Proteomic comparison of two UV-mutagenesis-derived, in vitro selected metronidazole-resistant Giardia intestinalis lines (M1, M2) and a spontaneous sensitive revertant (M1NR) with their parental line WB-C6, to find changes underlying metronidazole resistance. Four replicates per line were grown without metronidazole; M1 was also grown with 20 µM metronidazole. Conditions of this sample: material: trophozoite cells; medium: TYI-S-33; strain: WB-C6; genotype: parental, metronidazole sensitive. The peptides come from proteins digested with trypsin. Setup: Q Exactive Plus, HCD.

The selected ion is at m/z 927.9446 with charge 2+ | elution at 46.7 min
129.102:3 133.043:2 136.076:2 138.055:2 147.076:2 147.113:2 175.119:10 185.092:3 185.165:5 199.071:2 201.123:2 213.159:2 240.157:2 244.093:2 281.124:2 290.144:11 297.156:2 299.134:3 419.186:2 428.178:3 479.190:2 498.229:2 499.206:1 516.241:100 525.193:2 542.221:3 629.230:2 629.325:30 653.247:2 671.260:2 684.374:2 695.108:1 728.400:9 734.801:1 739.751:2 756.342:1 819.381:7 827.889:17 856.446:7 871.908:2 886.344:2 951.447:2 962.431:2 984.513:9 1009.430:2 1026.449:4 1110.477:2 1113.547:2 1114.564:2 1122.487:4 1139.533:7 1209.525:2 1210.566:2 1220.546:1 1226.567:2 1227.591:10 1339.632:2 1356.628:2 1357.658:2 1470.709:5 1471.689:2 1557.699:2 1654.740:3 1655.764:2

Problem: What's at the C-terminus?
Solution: Arginine (R).

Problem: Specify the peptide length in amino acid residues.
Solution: 16 residues.

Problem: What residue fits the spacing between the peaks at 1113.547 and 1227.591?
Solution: They sit 114.044 apart, and that matches asparagine (N) (residue mass 114.043).

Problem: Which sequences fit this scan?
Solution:
1. LSPSNENEQQVLPEDR (confident, 99%)

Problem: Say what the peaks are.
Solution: y1 (175.119), y2 (290.144), y3 (419.186), y4 (516.241), y5 (629.325), y6 (728.400), y7 (856.446), y8 (984.513), y9 (1113.547), y10 (1227.591), y11 (1356.628), y12 (1470.709), y13 (1557.699), y14 (1654.740), y14^2+ (827.889), b2 (201.123), b11 (1226.567), b12 (1339.632), y4-H2O (498.229), y4-NH3 (499.206), y10-NH3 (1210.566), y14-NH3^2+ (819.381), b10-NH3 (1110.477), b11-NH3 (1209.525), internal SP (185.092), internal VL-CO (185.165), internal VL (213.159), internal NE (244.093), internal PSN-H2O (281.124), internal PSN (299.134), internal PSNE (428.178), internal PSNEN (542.221), internal PSNENE (671.260)

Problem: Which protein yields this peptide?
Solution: RING-type zinc-finger domain-containing protein (GL50803_0034160, A8BYH8, Giardia intestinalis), residues 274 to 289.

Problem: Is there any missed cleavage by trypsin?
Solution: No missed sites.

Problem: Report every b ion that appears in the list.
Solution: b2, b11 and b12.